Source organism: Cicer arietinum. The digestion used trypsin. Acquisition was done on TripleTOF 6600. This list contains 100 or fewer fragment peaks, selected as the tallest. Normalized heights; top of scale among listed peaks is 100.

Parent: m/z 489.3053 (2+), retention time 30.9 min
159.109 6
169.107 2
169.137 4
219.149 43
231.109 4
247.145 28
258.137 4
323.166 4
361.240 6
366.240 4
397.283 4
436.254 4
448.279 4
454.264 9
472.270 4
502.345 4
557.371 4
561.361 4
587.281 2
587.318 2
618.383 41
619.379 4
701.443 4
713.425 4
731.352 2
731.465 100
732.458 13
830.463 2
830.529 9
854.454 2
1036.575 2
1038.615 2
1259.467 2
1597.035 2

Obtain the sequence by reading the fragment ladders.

Precursor (2+) at m/z 489.3053: neutral mass 976.596 Da.

Reading from the C-terminal end, the y series starts at water plus a proton (19.018):
y 361.240: +342.222 = a gap (residues unknown)
y 448.279: +87.039 = S
y 561.361: +113.082 = L/I
y 618.383: +57.022 = G
y 731.465: +113.082 = L/I
y 830.529: +99.064 = V
Final y -> MH+: 147.07 = F

The steps fix FVLGLS[342.222], where a mass stands for residues that they leave open. I and L are not distinguished.

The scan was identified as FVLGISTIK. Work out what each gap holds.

TIK accounts for the 342.222 gap (calc. 342.227).
The peptide's calculated mass is 976.596 Da.

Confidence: 0.99
Assigned peaks: 219.15 [a2] | 247.15 [b2] | 361.24 [y3] | 366.24 [y7++] | 448.28 [y4] | 561.36 [y5] | 618.38 [y6] | 731.47 [y7] | 830.53 [y8]